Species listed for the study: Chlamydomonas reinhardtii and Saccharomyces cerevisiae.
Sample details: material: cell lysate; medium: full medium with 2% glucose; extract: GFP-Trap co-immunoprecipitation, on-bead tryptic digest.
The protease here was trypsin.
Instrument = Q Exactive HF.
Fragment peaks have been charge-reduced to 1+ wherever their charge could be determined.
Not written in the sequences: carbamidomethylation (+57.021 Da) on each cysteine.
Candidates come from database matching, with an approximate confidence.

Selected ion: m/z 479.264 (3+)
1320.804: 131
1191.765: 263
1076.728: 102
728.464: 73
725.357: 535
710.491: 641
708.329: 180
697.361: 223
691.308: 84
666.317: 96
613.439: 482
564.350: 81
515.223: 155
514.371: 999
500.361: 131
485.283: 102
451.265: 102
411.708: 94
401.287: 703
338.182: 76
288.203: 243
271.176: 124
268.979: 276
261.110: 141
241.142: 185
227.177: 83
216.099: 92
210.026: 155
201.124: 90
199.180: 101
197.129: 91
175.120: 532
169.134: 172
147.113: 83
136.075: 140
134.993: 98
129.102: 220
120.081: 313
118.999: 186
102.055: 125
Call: TTYENVDLVLIR
Confidence: very high
Modified residues: none; Calculated mass: 1434.7718 Da; Bonds covered: 6 of 11; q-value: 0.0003; Organism: Saccharomyces cerevisiae
Ion assignments:
| m/z | ion |
|---|---|
| 102.055 | immonium E |
| 136.075 | immonium Y |
| 175.120 | y1 |
| 271.176 | y2-NH3 |
| 288.203 | y2 |
| 401.287 | y3 |
| 500.361 | y4 |
| 613.439 | y5 |
| 708.329 | b6 |
| 728.464 | y6 |